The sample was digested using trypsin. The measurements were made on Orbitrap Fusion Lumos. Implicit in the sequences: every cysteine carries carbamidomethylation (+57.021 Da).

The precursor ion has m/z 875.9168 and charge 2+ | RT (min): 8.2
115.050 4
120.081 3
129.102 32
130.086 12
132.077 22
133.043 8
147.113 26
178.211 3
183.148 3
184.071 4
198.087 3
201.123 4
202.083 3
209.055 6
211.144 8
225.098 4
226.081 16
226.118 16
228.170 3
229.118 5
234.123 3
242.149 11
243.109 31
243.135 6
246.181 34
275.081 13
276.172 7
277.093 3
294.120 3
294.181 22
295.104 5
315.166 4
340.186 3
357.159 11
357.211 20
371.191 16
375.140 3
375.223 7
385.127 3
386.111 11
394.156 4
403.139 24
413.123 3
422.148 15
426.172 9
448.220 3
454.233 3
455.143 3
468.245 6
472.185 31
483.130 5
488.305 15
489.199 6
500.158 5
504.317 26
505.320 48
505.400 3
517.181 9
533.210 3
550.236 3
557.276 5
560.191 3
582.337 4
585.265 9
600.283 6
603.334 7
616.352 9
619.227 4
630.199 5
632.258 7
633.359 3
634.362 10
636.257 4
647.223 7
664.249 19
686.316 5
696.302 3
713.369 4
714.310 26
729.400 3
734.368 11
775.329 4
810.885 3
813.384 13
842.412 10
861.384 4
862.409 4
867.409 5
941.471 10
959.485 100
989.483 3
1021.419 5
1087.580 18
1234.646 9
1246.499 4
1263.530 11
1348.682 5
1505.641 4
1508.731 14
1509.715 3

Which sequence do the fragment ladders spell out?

Precursor m/z 875.9168 at 2+ works out to 1749.819 Da neutral mass.

y ladder as read from the C-terminus, with water plus a proton (19.018) as the base:
y1 147.113: +128.095 = K
y2 246.181: +99.068 = V
y3 375.223: +129.042 = E
y4 488.305: +113.082 = L/I
y5 603.334: +115.029 = D
y6 734.368: +131.034 = M
y8 959.485: +225.117 = maybe P + Q; order not shown
y9 1087.580: +128.095 = K
y10 1234.646: +147.066 = F
y11 1348.682: +114.036 = N
y12 1508.731: +160.049 = C(+57.02)
From: last y ion; to: whole peptide (MH+); difference: 242.10 = maybe N + Q; order not shown

b ladder as read from the N-terminus, with a proton (1.007) as the base:
b2 243.109: +242.102 = maybe N + Q; order not shown
b3 403.139: +160.030 = C(+57.02)
b4 517.181: +114.042 = N
b5 664.249: +147.068 = F
b ion 1263.530: +599.281 = a gap (residues unknown)
b ion 1505.641: +242.111 = maybe E + L/I, or N + Q; order not shown
The whole peptide (MH+ - H2O) lies 227.17 above the last b ion, matching maybe K + V; order not shown

These steps get as far as [242.102 Da]CNFK[225.117 Da]MDLEVK, leaving the gaps open. Any L could be I.

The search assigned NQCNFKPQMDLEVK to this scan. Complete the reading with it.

NQ weighs 242.102, for the gap of 242.102.
PQ weighs 225.111, for the gap of 225.117.
Whole peptide: calculated 1749.818 Da, measured 1749.819.

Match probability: 99%
Labelled peaks: [(959.485, "y8"), (246.181, "y2"), (129.102, "y1-H2O"), (243.109, "b2"), (472.185, "int(PQMD)"), (147.113, "y1"), (714.310, "int(PQMDLE)"), (403.139, "b3"), (357.211, "y3-H2O"), (664.249, "b5"), (1087.580, "y9"), (226.081, "b2-NH3"), (226.118, "int(PQ)"), (488.305, "y4"), (422.148, "int(CNF)"), (1508.731, "y12"), (275.081, "int(CN)"), (130.086, "y1-NH3"), (1263.530, "b10"), (386.111, "b3-NH3"), (357.159, "int(PQM)"), (734.368, "y6"), (941.471, "y8-H2O"), (1234.646, "y10"), (585.265, "int(PQMDL)"), (517.181, "b4"), (133.043, "C(cam) immonium"), (632.258, "b10(2+)"), (603.334, "y5"), (647.223, "b5-NH3"), (276.172, "int(FK)"), (375.223, "y3"), (489.199, "int(MDLE)"), (243.135, "int(LE)"), (229.118, "int(DL)"), (1348.682, "y11"), (500.158, "b4-NH3"), (867.409, "parent-NH3(2+)"), (201.123, "int(DL-CO)"), (1246.499, "b10-NH3"), (636.257, "a5"), (1505.641, "b12"), (225.098, "b2-H2O"), (385.127, "b3-H2O"), (120.081, "F immonium"), (375.140, "a3"), (228.170, "y2-H2O")]